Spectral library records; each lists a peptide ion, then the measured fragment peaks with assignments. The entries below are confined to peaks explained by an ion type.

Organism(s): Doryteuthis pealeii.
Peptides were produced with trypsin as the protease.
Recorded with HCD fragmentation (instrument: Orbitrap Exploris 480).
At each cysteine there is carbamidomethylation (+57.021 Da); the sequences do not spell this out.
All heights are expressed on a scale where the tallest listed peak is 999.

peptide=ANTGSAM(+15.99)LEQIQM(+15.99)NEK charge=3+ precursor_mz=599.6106
> 158.09 190 = a2+;
> 169.06 744 = b2-NH3+;
> 186.09 999 = b2+;
> 258.14 278 = y2-H2O+;
> 287.14 190 = b3+;
> 390.20 457 = y3+;
> 473.24 480 = y4-CH4SO+;
> 484.22 396 = b6-H2O+;
> 537.23 686 = y4+;
> 601.29 403 = y5-CH4SO+;
> 631.25 472 = b7-H2O+;
> 632.23 320 = b7-NH3+;
> 647.28 275 = y5-H2O+;
> 648.27 572 = y5-NH3+;
> 665.29 807 = y5+;
> 714.38 442 = y6-CH4SO+;
> 744.33 182 = b8-H2O+;
> 745.32 263 = b8-NH3+;
> 778.38 722 = y6+;
> 842.44 331 = y7-CH4SO+;
> 889.41 468 = y7-NH3+;
> 906.44 508 = y7+;
> 971.48 201 = y8-CH4SO+;
> 1035.48 315 = y8+
Certainty: 99%